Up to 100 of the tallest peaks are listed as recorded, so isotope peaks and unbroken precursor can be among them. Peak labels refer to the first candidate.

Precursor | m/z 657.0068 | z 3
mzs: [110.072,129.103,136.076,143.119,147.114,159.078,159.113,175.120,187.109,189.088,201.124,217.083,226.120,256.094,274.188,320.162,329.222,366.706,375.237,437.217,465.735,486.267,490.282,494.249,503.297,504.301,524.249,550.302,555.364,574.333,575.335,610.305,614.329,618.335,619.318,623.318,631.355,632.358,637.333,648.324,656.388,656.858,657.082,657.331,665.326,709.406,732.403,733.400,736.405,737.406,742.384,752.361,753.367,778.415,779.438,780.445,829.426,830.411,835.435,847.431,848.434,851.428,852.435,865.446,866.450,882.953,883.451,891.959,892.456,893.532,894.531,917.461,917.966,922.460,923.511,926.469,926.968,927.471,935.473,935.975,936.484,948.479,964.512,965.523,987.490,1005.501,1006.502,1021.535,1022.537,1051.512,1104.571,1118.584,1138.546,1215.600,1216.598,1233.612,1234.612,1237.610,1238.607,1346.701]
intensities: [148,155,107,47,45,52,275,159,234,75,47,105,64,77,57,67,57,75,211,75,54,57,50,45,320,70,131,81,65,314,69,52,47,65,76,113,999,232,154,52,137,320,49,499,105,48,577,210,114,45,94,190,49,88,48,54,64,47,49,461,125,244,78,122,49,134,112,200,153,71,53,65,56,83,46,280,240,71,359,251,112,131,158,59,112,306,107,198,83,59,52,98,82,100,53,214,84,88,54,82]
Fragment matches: 175.120 y(1), 274.188 y(2), 375.237 y(3), 503.297 y(4), 574.333 y(5), 631.355 y(6), 732.403 y(7), 366.706 y(7)²⁺, 847.431 y(8), 948.479 y(9), 1005.501 y(10), 1118.584 y(11), 1233.612 y(12), 1346.701 y(13), 742.384 y(14)²⁺, 891.959 y(17)²⁺, 935.473 y(18)²⁺, 187.109 b(2), 623.318 b(6), 736.405 b(7), 851.428 b(8), 964.512 b(9), 1021.535 b(10), 1237.610 b(12), 486.267 y(4)-NH3, 614.329 y(6)-NH3, 829.426 y(8)-H2O, 830.411 y(8)-NH3, 465.735 y(9)-H2O²⁺, 987.490 y(10)-H2O, 494.249 y(10)-H2O²⁺, 1215.600 y(12)-H2O, 882.953 y(17)-H2O²⁺, 926.469 y(18)-H2O²⁺, 226.120 b(3)-H2O, 1104.571 b(11)-H2O, 610.305 b(12)-H2O²⁺, 159.113 a(2), 159.078 internal-GT, 189.088 internal-TD-CO, 201.124 internal-TV, 217.083 internal-TD, 437.217 internal-GIEH, 110.072 imm H, 504.301 y(4) 13C, 575.335 y(5) 13C, 632.358 y(6) 13C, 737.406 b(7) 13C, 848.434 y(8) 13C, 852.435 b(8) 13C, 883.451 y(17)-H2O²⁺ 13C, 892.456 y(17)²⁺ 13C, 926.968 y(18)-H2O²⁺ 13C, 927.471 y(18)-H2O²⁺ 13C2, 935.975 y(18)²⁺ 13C, 936.484 y(18)²⁺ 13C2, 965.523 b(9) 13C, 1006.502 y(10) 13C, 1022.537 b(10) 13C, 1216.598 y(12)-H2O 13C, 1234.612 y(12) 13C, 1238.607 b(12) 13C
Interpretation: VSGIEHIDLGTDTGAQTVR
Confidence: firm, 99%
Other contenders: none close
Modifications: none; Molecular formula: C82H137N25O31; Calculated monoisotopic mass: 1967.9912 Da; Precursor mass error: +3.7 ppm; Neutral mass: 1967.999 Da

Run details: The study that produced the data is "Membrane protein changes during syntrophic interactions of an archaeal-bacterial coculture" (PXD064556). Species in the dataset: Nitratidesulfovibrio vulgaris str. Hildenborough and Methanococcus maripaludis S2. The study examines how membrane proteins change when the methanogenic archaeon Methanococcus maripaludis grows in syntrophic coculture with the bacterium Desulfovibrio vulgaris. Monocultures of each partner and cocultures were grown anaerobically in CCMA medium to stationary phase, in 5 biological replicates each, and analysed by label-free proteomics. Recorded for this sample: material: whole cells; medium: CCMA medium, anaerobic, 37 °C; time: stationary phase. Digestion was done with trypsin. Instrument used: Orbitrap Exploris 480. Fragmentation used: HCD.